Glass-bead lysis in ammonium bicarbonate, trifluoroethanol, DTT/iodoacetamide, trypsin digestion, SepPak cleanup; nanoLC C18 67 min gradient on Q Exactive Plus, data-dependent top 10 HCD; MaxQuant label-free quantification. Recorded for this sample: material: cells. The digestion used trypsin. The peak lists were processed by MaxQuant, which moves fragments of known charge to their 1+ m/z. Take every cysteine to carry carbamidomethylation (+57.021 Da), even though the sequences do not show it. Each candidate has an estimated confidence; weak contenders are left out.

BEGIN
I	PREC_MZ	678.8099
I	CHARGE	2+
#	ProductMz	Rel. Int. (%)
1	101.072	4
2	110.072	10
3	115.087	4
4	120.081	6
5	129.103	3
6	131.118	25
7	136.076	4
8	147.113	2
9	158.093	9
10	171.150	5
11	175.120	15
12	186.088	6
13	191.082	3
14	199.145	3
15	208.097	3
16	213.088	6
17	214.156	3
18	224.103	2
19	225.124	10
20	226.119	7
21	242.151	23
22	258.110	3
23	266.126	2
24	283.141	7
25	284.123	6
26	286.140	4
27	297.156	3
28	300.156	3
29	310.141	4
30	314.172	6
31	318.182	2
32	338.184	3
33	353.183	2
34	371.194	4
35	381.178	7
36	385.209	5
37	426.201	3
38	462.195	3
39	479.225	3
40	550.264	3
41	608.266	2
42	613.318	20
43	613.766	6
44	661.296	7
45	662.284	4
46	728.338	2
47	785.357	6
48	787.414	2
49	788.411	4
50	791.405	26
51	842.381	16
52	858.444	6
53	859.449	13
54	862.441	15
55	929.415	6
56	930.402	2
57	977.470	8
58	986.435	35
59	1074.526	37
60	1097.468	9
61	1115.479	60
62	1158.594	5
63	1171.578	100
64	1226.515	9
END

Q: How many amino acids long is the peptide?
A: It has 12 residues.

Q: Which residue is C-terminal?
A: Arginine, symbol R.

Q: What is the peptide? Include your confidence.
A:
  LQEGSGGDFQYR (confident)

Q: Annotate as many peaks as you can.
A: 1115.479 y10 | 986.435 y9 | 242.151 b2 | 842.381 y7 | 175.120 y1 | 225.124 b2-NH3 | 158.093 y1-NH3 | 1226.515 y11-NH3 | 1097.468 y10-H2O | 785.357 y6 | 120.081 Imm-F | 929.415 y8 | 371.194 b3 | 136.076 Imm-Y | 101.072 Imm-Q | 338.184 y2 | 214.156 a2 | 353.183 b3-H2O | 728.338 y5

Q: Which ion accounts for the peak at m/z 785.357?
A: Peak at m/z 785.357, assigned y6: the last 6 residues (GDFQYR), charge 1+.

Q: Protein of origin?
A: Extracellular small neutral protease (snpA2, A0ABY3Z0G6), residues 111 to 122.

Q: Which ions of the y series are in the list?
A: y1, y2, y5, y6, y7, y8, y9 and y10.

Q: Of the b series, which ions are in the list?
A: b2 and b3.